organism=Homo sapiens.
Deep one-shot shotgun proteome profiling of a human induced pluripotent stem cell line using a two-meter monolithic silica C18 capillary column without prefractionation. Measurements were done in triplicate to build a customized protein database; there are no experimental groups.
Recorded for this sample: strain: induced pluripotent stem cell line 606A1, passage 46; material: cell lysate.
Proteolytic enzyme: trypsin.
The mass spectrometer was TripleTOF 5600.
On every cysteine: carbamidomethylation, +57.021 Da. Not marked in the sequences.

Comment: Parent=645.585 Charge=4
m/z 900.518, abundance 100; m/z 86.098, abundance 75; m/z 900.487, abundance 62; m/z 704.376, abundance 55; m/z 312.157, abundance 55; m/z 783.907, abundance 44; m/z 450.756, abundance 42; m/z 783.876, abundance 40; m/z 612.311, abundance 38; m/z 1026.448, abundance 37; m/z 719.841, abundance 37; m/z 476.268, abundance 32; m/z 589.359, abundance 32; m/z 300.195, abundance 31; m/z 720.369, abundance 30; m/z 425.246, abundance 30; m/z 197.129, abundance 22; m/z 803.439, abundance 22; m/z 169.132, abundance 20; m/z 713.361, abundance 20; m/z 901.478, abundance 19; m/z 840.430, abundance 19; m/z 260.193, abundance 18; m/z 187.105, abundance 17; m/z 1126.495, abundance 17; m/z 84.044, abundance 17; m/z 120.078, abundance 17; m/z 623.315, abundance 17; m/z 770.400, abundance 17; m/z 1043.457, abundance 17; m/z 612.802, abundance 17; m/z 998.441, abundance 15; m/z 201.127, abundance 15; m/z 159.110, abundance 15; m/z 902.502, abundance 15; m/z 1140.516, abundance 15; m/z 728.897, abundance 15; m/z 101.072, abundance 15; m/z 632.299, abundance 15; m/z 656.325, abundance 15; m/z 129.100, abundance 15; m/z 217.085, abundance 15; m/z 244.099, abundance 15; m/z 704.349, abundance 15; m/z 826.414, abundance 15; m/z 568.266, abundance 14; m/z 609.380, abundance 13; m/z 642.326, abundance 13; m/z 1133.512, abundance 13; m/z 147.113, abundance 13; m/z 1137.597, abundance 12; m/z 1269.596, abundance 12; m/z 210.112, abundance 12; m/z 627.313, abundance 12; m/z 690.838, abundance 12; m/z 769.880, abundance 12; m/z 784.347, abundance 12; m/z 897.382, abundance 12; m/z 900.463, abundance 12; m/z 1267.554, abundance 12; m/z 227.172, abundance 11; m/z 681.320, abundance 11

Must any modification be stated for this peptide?
No, none.

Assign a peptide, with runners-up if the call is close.
SVILEGDREHSSGAQIPVDLSELK (99%)

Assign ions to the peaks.
84.044: imm. E-H2O, 86.098: imm. L/I, 129.100: y1-H2O, 147.113: y1, 159.110: a2, 169.132: int(PV-CO), 187.105: b2, 197.129: int(PV), 260.193: y2, 300.195: b3, 312.157: int(PVD), 450.756: y8^2, 476.268: y4, 589.359: y5, 612.311: b11^2, 704.376: y6, 719.841: b14^2, 783.876: b15^2, 803.439: y7, 840.430: b16^2, 900.518: y8

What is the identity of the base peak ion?
The ion observed at m/z 900.518 is y8. It represents the last 8 residues (PVDLSELK), charge 1+.